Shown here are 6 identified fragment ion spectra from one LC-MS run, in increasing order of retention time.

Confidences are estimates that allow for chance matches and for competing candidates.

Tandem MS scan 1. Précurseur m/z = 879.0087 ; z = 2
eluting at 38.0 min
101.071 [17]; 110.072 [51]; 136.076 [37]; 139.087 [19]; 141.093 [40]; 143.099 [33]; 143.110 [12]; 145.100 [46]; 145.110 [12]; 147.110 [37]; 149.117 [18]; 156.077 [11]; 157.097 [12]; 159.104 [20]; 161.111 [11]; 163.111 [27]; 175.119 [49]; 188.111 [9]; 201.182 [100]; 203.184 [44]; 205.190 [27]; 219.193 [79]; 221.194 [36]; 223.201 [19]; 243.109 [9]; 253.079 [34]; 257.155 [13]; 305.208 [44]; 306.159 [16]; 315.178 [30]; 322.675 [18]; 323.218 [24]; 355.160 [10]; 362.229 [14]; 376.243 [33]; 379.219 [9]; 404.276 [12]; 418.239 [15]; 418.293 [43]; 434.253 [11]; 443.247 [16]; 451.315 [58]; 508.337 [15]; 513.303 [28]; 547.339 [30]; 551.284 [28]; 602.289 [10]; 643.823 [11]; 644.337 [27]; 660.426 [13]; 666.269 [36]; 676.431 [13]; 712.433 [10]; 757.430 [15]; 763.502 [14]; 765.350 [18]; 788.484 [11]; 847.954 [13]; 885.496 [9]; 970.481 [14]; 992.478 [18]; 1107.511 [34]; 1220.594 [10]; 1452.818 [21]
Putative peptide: (itraq8)-LEIQQEGFGK(itraq8) [very likely]
Elemental formula: C65[13C]14H129N19[15N]2O23
Matched intensity: 13%
Bonds covered: 7 of 9
Annotated peaks: y(1)+ (451.315); b(1)+ (418.293); b(2)+ (547.339); Q immonium (101.071); y(2)+ (508.337); b(3)+ (660.426); b(4)+ (788.484); y(4)+ (712.433)

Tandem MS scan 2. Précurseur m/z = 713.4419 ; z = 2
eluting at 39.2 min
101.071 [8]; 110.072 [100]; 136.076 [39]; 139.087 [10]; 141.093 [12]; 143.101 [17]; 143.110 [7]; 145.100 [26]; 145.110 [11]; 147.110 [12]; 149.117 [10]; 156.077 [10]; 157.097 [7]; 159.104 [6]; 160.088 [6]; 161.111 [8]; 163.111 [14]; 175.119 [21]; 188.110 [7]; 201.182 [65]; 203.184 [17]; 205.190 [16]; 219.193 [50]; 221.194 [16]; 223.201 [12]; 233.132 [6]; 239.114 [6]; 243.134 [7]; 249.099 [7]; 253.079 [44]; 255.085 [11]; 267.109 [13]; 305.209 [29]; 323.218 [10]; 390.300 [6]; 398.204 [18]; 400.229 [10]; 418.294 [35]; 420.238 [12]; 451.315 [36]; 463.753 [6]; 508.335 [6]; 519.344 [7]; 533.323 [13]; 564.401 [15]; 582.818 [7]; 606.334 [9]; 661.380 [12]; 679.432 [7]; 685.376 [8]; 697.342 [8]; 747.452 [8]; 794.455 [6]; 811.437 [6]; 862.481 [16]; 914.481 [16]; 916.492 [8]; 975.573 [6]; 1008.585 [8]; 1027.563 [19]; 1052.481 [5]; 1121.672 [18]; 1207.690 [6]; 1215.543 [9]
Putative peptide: (itraq8)-LTIDDIK(itraq8) [near certain]
Elemental formula: C50[13C]14H112N14[15N]2O19
Matched intensity: 15%
Bonds covered: 6 of 6
Annotated peaks: y(1)+ (451.315); b(1)+ (418.294); b(5)+ (862.481); y(2)+ (564.401); y(6)+ (1008.585); b(4)+ (747.452); b(2)+ (519.344); y(3)+ (679.432); a(1)+ (390.300); y(4)+ (794.455); b(6)+ (975.573)

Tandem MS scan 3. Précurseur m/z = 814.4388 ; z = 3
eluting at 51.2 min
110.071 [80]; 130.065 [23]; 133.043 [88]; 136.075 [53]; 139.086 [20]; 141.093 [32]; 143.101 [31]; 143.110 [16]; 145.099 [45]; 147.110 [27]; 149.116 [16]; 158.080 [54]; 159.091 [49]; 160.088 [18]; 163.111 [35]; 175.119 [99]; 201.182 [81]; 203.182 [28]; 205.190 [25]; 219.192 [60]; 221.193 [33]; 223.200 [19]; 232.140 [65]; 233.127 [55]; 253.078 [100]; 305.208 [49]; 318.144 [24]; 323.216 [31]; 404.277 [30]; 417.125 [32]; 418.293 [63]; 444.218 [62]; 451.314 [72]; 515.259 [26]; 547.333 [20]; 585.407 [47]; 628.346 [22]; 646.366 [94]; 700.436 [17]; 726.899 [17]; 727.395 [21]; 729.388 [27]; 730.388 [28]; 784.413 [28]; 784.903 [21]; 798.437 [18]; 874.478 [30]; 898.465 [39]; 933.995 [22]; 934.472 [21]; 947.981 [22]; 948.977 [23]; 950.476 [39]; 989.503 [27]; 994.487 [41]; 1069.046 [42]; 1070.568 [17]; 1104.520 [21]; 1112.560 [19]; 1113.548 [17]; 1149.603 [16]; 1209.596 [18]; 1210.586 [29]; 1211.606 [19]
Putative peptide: (itraq8)-LETRPWLHDDLDAWITR [near certain]
Elemental formula: C104[13C]7H169N30[15N]O31
Matched intensity: 27%
Bonds covered: 8 of 16
Annotated peaks: y(1)+ (175.119); y(5)+ (646.366); H immonium (110.071); b(1)+ (418.293); W immonium (159.091); b(12)++ (898.465); y(7)+ (874.478); b(10)++ (784.413); y(8)+ (989.503); y(15)++ (947.981); b(13)++ (933.995); y(9)+ (1104.520); b(9)++ M+1 (727.395); b(2)+ (547.333); b(9)++ (726.899)

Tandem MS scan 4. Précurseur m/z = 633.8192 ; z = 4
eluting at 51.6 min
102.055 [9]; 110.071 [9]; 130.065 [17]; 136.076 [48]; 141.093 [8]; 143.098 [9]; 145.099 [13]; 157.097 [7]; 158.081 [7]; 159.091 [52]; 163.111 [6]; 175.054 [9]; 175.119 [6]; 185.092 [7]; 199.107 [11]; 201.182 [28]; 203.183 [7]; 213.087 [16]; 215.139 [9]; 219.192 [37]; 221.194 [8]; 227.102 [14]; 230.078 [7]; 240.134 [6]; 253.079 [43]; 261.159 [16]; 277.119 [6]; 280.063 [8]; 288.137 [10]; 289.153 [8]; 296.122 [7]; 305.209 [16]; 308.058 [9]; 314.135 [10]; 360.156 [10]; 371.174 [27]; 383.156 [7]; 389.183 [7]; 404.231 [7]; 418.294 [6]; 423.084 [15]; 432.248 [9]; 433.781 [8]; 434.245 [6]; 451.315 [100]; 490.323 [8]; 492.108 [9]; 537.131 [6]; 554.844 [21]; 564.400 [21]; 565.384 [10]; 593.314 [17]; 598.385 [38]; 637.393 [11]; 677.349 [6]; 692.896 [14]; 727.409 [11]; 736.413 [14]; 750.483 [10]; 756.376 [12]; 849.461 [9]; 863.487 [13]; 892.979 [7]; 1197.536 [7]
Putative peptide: (itraq8)-SSNYYYDPDFIPEWK(itraq8) [very likely]
Elemental formula: C106[13C]14H166N24[15N]2O34
Matched intensity: 32%
Bonds covered: 6 of 14
Annotated peaks: y(1)+ (451.315); W immonium (159.091); Y immonium (136.076); b(3)+ (593.314); tag ion (305.209); y(4)+ (863.487); b(4)+ (756.376); y(2)+ (637.393); y(4)++ (432.248); E immonium (102.055); b(7)+ (1197.536)

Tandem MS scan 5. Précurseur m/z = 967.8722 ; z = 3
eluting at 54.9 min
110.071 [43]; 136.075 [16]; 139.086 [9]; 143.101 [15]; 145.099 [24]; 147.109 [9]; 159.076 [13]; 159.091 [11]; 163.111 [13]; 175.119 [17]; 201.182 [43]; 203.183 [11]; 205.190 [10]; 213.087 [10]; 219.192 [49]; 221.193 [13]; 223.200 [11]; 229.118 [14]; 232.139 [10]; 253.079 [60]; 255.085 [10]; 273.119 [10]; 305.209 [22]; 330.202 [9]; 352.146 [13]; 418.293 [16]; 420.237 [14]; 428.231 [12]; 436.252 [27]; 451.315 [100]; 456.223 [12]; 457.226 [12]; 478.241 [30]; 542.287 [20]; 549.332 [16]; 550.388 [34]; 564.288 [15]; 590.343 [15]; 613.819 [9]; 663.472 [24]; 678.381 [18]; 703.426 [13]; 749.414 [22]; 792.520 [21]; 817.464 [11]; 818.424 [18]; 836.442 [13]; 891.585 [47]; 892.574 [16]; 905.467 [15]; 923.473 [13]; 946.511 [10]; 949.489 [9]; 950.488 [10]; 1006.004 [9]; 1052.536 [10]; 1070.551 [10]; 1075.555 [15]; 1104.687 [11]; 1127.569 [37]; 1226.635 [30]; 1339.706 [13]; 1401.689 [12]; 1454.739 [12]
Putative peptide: (itraq8)-MIEASSFGVLDANSANVVELVK(itraq8) [near certain]
Elemental formula: C114[13C]14H213N31[15N]2O40S
Matched intensity: 43%
Bonds covered: 17 of 21
Annotated peaks: y(1)+ (451.315); y(5)+ (891.585); b(8)+ (1127.569); y(2)+ (550.388); b(9)+ (1226.635); b(1)+ (436.252); y(3)+ (663.472); b(4)+ (749.414); y(4)+ (792.520); b(3)+ (678.381); b(5)-H2O+ (818.424); b(2)+ (549.332); b(6)-H2O+ (905.467); int(LD) (229.118); int(AS) (159.076); b(10)+ (1339.706); b(5)+ (836.442); b(6)+ (923.473); b(11)+ (1454.739); y(7)+ (1104.687); int(ANS) (273.119); b(7)-H2O+ (1052.536); b(7)+ (1070.551)

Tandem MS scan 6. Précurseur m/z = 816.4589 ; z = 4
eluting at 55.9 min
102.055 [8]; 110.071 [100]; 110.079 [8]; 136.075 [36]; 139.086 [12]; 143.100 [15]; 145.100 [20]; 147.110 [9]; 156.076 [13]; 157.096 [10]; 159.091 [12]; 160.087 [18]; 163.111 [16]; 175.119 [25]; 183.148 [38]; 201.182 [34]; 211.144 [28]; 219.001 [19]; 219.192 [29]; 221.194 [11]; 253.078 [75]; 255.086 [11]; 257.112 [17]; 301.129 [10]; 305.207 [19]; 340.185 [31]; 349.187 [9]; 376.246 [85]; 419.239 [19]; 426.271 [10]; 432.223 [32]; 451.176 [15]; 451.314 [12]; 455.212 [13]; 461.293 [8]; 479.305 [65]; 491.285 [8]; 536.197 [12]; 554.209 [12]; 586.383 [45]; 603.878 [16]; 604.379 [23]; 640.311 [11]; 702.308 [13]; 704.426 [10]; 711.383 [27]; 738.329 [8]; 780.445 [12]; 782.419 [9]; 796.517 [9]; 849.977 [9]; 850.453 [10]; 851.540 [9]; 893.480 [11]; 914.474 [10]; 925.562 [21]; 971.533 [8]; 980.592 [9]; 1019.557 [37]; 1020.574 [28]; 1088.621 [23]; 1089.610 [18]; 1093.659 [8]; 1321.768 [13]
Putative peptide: (itraq8)-APLPLEYHPLEDYVDLLEK(itraq8)PFR [near certain]
Elemental formula: C140[13C]14H236N34[15N]2O41
Matched intensity: 42%
Bonds covered: 14 of 21
Annotated peaks: H immonium (110.071); b(1)+ (376.246); b(3)+ (586.383); y(14)++ (1019.557); Y immonium (136.075); int(PLE) (340.185); y(1)+ (175.119); b(7)+ (1088.621); y(7)++ M+1 (604.379); b(6)+ (925.562); y(3)+ (419.239); y(7)++ (603.878); int(PLED) (455.212); y(8)+ (1321.768); y(4)++ (426.271); y(4)+ (851.540); y(5)+ (980.592); b(5)+ (796.517); y(11)++ (849.977); E immonium (102.055); y(6)+ (1093.659)

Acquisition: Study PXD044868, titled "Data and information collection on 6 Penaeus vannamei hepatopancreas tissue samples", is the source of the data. The material is from Penaeus vannamei. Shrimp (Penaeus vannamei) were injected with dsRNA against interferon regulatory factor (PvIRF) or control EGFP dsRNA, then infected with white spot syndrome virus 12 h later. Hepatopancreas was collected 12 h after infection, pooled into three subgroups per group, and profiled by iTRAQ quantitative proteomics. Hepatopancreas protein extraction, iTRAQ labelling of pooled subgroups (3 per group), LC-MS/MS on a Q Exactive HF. Sample details: material: hepatopancreas; treatment: white spot syndrome virus infection; time: 12 h post infection. Enzyme used for proteolysis: trypsin. Instrument: Q Exactive HF.